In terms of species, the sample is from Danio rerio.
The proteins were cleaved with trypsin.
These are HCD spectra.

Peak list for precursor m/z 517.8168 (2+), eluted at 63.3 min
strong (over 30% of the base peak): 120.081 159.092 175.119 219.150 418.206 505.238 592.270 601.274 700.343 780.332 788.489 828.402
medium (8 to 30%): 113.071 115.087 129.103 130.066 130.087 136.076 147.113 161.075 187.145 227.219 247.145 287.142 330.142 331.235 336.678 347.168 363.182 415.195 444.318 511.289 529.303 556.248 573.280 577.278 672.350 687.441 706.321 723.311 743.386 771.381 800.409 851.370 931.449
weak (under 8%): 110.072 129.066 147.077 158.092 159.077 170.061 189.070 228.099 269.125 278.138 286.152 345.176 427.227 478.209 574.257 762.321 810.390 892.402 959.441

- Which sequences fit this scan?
  FVTGSVIAIK (99%)

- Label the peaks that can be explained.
  120.081 imm(F), 129.103 y_1-H2O, 130.087 y_1-NH3, 147.113 y_1, 219.150 a_2, 247.145 b_2, 331.235 y_3, 345.176 int VTGS, 444.318 y_4, 687.441 y_7, 788.489 y_8
Probable co-eluting peptide: AAWEVDMGR, 2+, precursor 517.74. Ions: 175.119 y_1, 363.182 y_3, 478.209 y_4, 577.278 y_5, 706.321 y_6, 892.402 y_7